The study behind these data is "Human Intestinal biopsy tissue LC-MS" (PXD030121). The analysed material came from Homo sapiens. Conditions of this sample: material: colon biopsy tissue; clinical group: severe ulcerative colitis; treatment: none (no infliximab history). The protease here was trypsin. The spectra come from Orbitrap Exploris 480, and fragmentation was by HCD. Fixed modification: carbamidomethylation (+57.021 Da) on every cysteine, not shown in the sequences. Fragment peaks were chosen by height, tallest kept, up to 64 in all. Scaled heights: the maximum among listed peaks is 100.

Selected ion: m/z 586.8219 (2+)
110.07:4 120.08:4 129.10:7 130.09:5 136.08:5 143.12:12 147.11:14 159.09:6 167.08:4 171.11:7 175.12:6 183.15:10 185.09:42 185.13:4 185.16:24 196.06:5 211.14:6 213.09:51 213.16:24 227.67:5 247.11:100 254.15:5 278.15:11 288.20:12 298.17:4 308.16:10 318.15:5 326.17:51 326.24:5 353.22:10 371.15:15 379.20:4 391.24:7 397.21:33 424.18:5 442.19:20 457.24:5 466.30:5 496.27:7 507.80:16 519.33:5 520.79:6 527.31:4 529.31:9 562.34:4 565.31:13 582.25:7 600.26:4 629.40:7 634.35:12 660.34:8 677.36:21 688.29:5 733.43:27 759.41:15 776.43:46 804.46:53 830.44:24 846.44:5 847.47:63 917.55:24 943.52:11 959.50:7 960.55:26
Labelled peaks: 147.11 y1; 278.15 y2; 391.24 y3; 562.34 y4; 677.36 y5; 776.43 y6; 847.47 y7; 960.55 y8; 529.31 y9^2; 213.09 b2; 326.17 b3; 397.21 b4; 496.27 b5; 129.10 y1-H2O; 130.09 y1-NH3; 660.34 y5-NH3; 759.41 y6-NH3; 830.44 y7-NH3; 943.52 y8-NH3; 520.79 y9-NH3^2; 308.16 b3-H2O; 379.20 b4-H2O; 185.09 a2; 298.17 a3; 143.12 internal AV-CO; 171.11 internal AV; 183.15 internal PL-CO; 185.13 internal LA; 211.14 internal PL; 457.24 internal AVDK[Carbamyl]
Proposed sequence: DPLAVDK[Carbamyl]IMK
How sure: 90%
Bond coverage: 9 of 9; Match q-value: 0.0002; From protein: Protein S100-A10 (S100A10, P60903); Location: 48-57; Protein's organism: Homo sapiens